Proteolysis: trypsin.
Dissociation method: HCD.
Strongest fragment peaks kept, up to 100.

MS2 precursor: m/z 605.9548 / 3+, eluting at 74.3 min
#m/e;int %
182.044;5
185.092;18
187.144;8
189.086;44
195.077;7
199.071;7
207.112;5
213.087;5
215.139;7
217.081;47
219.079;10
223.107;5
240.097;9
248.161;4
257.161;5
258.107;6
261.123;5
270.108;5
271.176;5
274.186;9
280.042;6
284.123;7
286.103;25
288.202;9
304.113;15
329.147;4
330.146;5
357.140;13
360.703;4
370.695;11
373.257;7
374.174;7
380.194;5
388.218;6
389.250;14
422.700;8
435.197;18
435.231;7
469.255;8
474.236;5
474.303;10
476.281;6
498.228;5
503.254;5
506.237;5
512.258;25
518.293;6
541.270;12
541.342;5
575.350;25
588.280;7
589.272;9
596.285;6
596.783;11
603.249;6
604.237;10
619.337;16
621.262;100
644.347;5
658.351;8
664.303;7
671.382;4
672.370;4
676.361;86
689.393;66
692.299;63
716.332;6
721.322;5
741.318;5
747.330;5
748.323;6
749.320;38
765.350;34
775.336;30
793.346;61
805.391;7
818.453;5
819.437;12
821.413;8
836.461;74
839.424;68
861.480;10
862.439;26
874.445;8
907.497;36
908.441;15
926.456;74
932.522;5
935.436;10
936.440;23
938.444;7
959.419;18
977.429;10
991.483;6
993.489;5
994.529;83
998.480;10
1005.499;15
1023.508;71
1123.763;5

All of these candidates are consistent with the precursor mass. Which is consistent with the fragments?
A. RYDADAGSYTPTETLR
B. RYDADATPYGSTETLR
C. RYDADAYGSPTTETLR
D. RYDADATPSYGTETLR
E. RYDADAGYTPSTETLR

RYDADATPSYGTETLR, option D. b and y ions matched to peaks: 9 for A, 12 for B, 9 for C, 15 for D and 9 for E.

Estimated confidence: confident
Assigned peaks: internal PS (185.092), internal TL-CO (187.144), internal TL (215.139), internal ADA (258.107), y2-NH3 (271.176), y2 (288.202), y3 (389.250), b3 (435.197), y9-H2O(2+) (503.254), b4 (506.237), y9(2+) (512.258), y4 (518.293), b5-H2O (603.249), b5-NH3 (604.237), y5 (619.337), b5 (621.262), y6-H2O (658.351), a6 (664.303), y6 (676.361), b6 (692.299), a7 (765.350), b7-H2O (775.336), b7 (793.346), y7-H2O (821.413), y7 (839.424), y8-H2O (908.441), y8 (926.456), b9-H2O (959.419), b9 (977.429), y9-H2O (1005.499), y9 (1023.508)
Another precursor seems to contribute: SESAFNTTVVR (2+), giving b2 (217.081), y2 (274.186), b3 (304.113), y3 (373.257), y4 (474.303), y5 (575.350), y6 (689.393), y7 (836.461), y8 (907.497), y9 (994.529)